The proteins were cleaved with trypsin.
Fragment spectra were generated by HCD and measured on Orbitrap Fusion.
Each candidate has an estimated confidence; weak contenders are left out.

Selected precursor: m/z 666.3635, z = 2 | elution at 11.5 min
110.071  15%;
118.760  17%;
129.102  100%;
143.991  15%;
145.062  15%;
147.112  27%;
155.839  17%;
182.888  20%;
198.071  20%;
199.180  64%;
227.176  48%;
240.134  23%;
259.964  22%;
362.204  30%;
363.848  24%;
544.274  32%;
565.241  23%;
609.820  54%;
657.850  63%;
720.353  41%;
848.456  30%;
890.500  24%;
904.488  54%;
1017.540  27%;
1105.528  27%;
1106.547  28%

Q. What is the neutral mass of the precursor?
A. 1330.712 Da, found by subtracting 1.00728 from the m/z and multiplying the difference by 2.

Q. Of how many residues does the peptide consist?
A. 11 residues.

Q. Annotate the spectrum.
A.
y1: 147.112
y3: 362.204
y6: 720.353
y7: 848.456
y9: 1105.528
y10++: 609.820
b2: 227.176
y1-H2O: 129.102
y9-H2O++: 544.274
a2: 199.180
precursor-NH3++: 657.850

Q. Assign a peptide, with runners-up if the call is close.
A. LLEQKTQESQK
Chance of being right: 99%

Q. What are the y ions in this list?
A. y1, y3, y6, y7, y9 and y10.